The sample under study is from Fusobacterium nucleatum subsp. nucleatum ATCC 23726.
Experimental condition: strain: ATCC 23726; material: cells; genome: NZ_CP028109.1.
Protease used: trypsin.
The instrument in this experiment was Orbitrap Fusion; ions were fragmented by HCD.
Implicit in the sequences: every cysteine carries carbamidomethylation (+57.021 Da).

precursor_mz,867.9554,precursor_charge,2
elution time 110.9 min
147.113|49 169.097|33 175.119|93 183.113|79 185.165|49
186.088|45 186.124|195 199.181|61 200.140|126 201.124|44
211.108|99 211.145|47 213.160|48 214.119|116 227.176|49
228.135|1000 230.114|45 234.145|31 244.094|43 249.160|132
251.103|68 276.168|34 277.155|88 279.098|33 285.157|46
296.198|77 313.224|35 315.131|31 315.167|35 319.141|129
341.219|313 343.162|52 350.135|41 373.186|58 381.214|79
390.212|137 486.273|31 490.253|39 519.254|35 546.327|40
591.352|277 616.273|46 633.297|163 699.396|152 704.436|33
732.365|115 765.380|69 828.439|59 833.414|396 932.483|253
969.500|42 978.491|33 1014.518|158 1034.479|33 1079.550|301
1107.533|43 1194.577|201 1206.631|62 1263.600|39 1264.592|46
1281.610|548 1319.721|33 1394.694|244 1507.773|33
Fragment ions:
m/z 175.119: y(1) +R
m/z 276.168: y(2) +T
m/z 390.212: y(3) +N
m/z 519.254: y(4) +E
m/z 633.297: y(5) +N
m/z 732.365: y(6) +V
m/z 833.414: y(7) +T
m/z 932.483: y(8) +V
m/z 1079.550: y(9) +F
m/z 1194.577: y(10) +D
m/z 1281.610: y(11) +S
m/z 1394.694: y(12) +L
m/z 1507.773: y(13) +I
m/z 228.135: b(2) +LN
m/z 341.219: b(3) +I
m/z 373.186: y(3)-NH3
m/z 616.273: y(5)-NH3
m/z 1263.600: y(11)-H2O
m/z 1264.592: y(11)-NH3
m/z 211.108: b(2)-NH3
m/z 200.140: a(2)
m/z 313.224: a(3)
m/z 183.113: int LS-H2O
m/z 186.124: int VN-CO
m/z 199.181: int IL-CO
m/z 201.124: int LS
m/z 214.119: int VN
m/z 227.176: int IL
m/z 244.094: int NE
m/z 315.167: int TVN
m/z 343.162: int VNE
m/z 350.135: int SDF
First choice: LNILSDFVTVNENTR, probability 0.99
Molecular formula: C75H123N21O26 | Theoretical neutral mass: 1733.8948 Da | Explained intensity: 70% | Cleavages seen: 13 of 14 | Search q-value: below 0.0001 | Observed mass: 1733.896 Da